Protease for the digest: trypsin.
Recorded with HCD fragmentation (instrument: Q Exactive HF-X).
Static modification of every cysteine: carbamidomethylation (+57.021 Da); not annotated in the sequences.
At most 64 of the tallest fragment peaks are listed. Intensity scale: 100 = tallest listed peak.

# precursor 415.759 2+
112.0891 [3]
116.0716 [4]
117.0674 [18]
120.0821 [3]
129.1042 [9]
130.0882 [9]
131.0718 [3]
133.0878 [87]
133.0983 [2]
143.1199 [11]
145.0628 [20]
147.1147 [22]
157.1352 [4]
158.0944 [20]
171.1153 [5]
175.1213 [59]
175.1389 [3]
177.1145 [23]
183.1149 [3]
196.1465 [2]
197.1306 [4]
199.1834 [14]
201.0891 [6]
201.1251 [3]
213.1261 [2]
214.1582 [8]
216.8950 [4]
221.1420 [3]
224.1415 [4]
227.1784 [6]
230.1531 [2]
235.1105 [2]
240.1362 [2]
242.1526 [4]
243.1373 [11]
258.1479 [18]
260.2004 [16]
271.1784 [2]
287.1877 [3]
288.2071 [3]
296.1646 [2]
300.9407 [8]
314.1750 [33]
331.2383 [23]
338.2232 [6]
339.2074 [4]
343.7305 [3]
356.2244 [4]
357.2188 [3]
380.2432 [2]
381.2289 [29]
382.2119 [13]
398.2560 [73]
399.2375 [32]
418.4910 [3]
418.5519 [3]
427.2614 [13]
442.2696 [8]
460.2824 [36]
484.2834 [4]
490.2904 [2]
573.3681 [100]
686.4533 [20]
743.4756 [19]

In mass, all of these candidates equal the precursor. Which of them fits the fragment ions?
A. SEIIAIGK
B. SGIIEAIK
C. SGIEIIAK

The answer is SGIIEAIK, option B.

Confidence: confident, 99%
Fragment matches: 117.0674: a2, 129.1042: y1-H2O, 130.0882: y1-NH3, 145.0628: b2, 147.1147: y1, 230.1531: a3, 240.1362: b3-H2O, 258.1479: b3, 260.2004: y2, 287.1877: y5++, 296.1646: internal IEA-H2O, 314.1750: internal IEA, 331.2383: y3, 343.7305: y6++, 356.2244: internal IIE, 427.2614: internal IIEA, 442.2696: y4-H2O, 460.2824: y4, 573.3681: y5, 686.4533: y6, 743.4756: y7